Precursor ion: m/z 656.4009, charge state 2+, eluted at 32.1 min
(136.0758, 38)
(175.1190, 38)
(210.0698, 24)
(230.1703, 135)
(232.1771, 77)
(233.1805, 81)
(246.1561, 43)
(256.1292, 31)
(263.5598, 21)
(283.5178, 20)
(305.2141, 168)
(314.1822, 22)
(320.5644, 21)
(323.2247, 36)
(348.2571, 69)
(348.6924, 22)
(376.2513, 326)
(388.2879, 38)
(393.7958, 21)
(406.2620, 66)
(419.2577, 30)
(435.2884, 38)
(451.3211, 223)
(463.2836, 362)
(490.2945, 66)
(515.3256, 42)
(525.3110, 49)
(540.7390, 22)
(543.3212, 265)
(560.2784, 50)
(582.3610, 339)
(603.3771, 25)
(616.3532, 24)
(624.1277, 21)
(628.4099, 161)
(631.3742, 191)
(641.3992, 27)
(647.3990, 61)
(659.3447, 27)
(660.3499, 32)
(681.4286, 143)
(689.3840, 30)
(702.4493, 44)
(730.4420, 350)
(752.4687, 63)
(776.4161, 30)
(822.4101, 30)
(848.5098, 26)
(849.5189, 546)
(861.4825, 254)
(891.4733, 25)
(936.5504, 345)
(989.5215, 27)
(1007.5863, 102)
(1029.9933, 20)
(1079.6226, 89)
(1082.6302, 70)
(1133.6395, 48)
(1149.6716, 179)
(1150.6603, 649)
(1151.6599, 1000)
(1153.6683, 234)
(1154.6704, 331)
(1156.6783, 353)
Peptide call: [TMTpro]-ASPAVMK[TMTpro]
Match confidence: near certain, 99%
Mods: a TMTpro tag on the N-terminus and a TMTpro tag on K7
Formula: C46[13C]14H104N10[15N]4O15S
Monoisotopic mass: 1310.7877 Da
Precursor mass error: -0.4 ppm
Share of listed intensity explained: 43%
Cleavages seen: 6 of 6
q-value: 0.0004
Source protein: Exocyst complex component 2 (Exoc2, Q9D4H1)
Protein's organism: Mus musculus
Order taken from the database: none
Interpreted peaks: 256.1292 internal SPA, 305.2141 cleaved tag, 348.2571 a1, 376.2513 b1, 435.2884 a2, 451.3211 y1, 463.2836 b2, 582.3610 y2, 603.3771 a4, 631.3742 b4, 647.3990 precursor-H2O²⁺, 681.4286 y3, 702.4493 a5, 730.4420 b5, 752.4687 y4, 849.5189 y5, 861.4825 b6, 936.5504 y6

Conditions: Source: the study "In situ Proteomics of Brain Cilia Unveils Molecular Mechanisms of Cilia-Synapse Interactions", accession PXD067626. The sample analysed here came from Mus musculus. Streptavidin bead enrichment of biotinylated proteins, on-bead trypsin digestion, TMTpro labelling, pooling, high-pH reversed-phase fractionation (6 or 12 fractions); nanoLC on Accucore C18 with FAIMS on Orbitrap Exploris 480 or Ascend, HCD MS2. Conditions of this sample: extract: streptavidin-enriched biotinylated proteins; fraction: fraction 9. The peptides result from digestion with trypsin. Peptides were fragmented with HCD.